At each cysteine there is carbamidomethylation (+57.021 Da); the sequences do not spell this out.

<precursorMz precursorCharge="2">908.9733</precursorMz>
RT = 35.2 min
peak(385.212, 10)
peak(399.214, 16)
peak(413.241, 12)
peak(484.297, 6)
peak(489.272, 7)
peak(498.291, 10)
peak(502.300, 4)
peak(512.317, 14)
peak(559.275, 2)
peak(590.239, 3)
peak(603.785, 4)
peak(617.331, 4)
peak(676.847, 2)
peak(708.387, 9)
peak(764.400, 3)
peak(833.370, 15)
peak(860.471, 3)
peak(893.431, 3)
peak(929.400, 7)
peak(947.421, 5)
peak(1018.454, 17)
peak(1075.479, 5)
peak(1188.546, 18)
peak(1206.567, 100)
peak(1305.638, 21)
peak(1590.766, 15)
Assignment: IIADVVPSEEFDKNAGI
Certainty: 0.99
Runners-up: none in contention
Molecular formula: C81H129N19O28; Monoisotopic mass: 1815.9254 Da; Matched intensity: 66%; Bonds covered: 8 of 16; Precursor neutral mass: 1815.932 Da
Assigned peaks:
502.300 → y5
617.331 → y6
764.400 → y7
893.431 → y8
1206.567 → y11
603.785 → y11 2+
1305.638 → y12
1590.766 → y15
413.241 → b4
512.317 → b5
1188.546 → y11-H2O
385.212 → internal ADVV

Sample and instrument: The material is from Arabidopsis thaliana. Protein digestion was performed with trypsin. Acquisition was done on Q Exactive.